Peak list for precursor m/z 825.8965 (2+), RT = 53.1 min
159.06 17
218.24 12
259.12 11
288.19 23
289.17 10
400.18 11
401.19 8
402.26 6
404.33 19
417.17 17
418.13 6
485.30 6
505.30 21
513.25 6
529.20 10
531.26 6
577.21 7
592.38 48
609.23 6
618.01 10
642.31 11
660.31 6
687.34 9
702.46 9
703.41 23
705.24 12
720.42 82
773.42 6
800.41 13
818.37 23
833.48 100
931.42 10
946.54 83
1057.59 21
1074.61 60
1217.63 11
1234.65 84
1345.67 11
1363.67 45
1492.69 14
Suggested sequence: SAEEC[Carbamidomethyl]QLIQSTWAK (99%)
Elemental formula: C70H111N19O25S
Error: +4.0 ppm
Matched intensity: 88%
Species: Pogona vitticeps
Observed mass: 1649.778 Da
Peptide ends: one end was not made by the enzyme
Fragment assignments: [(218.24, "y2"), (288.19, "b3"), (400.18, "b4-NH3"), (404.33, "y3"), (417.17, "b4"), (418.13, "b4 13C"), (505.30, "y4"), (577.21, "b5"), (592.38, "y5"), (618.01, "y10(2+)"), (687.34, "b6-H2O"), (702.46, "y6-H2O"), (703.41, "y6-NH3"), (705.24, "b6"), (720.42, "y6"), (773.42, "y13-H2O(2+)"), (800.41, "b7-H2O"), (818.37, "b7"), (833.48, "y7"), (931.42, "b8"), (946.54, "y8"), (1057.59, "y9-NH3"), (1074.61, "y9"), (1217.63, "y10-NH3"), (1234.65, "y10"), (1345.67, "y11-H2O"), (1363.67, "y11"), (1492.69, "y12")]

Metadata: Material from Pogona vitticeps was analysed. The proteins underwent trypsin digestion. Instrument for these spectra: Orbitrap Fusion Lumos. Fragment m/z values are accurate only to about 0.5.